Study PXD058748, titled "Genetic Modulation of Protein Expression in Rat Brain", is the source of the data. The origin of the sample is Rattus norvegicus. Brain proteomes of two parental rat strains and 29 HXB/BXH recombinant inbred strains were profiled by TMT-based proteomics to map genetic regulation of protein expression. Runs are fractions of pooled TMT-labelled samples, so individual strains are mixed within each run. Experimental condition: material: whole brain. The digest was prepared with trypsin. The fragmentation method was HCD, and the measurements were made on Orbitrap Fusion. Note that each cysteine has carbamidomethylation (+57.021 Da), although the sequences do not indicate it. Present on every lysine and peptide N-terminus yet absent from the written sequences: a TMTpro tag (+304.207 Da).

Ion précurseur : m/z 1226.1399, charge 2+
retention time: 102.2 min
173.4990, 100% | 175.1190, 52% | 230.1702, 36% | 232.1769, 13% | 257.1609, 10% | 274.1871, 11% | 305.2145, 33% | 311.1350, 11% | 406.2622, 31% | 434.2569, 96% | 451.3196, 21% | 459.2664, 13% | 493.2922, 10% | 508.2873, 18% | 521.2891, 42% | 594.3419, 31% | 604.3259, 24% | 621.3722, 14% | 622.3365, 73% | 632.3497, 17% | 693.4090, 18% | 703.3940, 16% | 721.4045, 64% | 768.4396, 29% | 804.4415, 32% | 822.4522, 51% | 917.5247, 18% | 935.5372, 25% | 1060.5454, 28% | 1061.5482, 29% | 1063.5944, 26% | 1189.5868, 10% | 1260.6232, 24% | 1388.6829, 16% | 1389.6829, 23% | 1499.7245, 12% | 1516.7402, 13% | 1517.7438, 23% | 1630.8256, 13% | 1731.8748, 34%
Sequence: ESTVTLQQAEYEFLSFVR (0.99)
Chemical formula: C105[13C]7H172N24[15N]2O35 | Precursor mass error: -0.1 ppm | Backbone bonds with an ion: 15 of 17 | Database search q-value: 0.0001 | Source protein: Oligoribonuclease, mitochondrial (Rexo2, Q5U1X1) | Position in protein: 112-129 | Precursor neutral mass: 2450.265 Da | Stretches of unproven order: Y11-E12, S15-F16
Ions assigned: y1 = 175.12, y2 = 274.19, y4 = 508.29, y5 = 621.37, y6 = 768.44, y8 = 1060.55, y9 = 1189.59, y10 = 1260.62, y11 = 1388.68, y12 = 1516.74, b1 = 434.26, b2 = 521.29, b3 = 622.34, b4 = 721.40, b5 = 822.45, b6 = 935.54, b7 = 1063.59, y2-NH3 = 257.16, y12-NH3 = 1499.72, b3-H2O = 604.33, b4-H2O = 703.39, b5-H2O = 804.44, b6-H2O = 917.52, a1 = 406.26, a2 = 493.29, a3 = 594.34, a4 = 693.41, cleaved tag = 305.21, y8 isotope = 1061.55, y11 isotope = 1389.68, y12 isotope = 1517.74